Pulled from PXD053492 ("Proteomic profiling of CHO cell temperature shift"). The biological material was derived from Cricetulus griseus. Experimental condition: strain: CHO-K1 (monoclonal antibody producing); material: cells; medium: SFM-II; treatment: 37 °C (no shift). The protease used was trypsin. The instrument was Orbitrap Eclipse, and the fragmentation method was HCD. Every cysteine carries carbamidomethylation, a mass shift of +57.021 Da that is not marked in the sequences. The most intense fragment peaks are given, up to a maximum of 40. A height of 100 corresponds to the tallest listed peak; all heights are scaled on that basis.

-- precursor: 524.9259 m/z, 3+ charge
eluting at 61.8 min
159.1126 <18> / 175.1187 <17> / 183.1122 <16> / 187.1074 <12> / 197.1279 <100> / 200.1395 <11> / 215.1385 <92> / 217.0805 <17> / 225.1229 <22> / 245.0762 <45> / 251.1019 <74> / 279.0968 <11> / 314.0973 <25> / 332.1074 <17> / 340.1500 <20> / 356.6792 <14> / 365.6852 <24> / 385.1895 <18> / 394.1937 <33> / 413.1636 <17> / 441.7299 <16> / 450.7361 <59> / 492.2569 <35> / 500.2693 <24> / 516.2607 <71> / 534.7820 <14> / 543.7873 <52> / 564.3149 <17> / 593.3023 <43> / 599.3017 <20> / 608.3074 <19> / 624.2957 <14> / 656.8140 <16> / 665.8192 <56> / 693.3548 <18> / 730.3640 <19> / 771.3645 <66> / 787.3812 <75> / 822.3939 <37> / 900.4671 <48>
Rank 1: EIDESVLGHTGPYR
Confidence in the match: near certain, 99%
Other contenders: none close
Modifications: none
Molecular formula: C68H105N19O24
Theoretical neutral mass: 1571.7580 Da
Precursor error: -1.3 ppm
Backbone bonds with an ion: 10 of 13
Peak assignments: internal-SV-CO = 159.1126 | y1+ = 175.1187 | internal-SV = 187.1074 | a2+ = 215.1385 | internal-ES = 217.0805 | b2-H2O+ = 225.1229 | internal-DE = 245.0762 | internal-DES-H2O = 314.0973 | internal-DES = 332.1074 | b3-H2O+ = 340.1500 | y6-H2O++ = 356.6792 | y6++ = 365.6852 | y7-H2O++ = 385.1895 | y7++ = 394.1937 | y8-H2O++ = 441.7299 | y8++ = 450.7361 | y4+ = 492.2569 | y9++ = 500.2693 | y10-H2O++ = 534.7820 | y10++ = 543.7873 | y5+ = 593.3023 | y11-H2O++ = 599.3017 | y11++ = 608.3074 | y12-H2O++ = 656.8140 | y12++ = 665.8192 | y6+ = 730.3640 | y7+ = 787.3812 | y8+ = 900.4671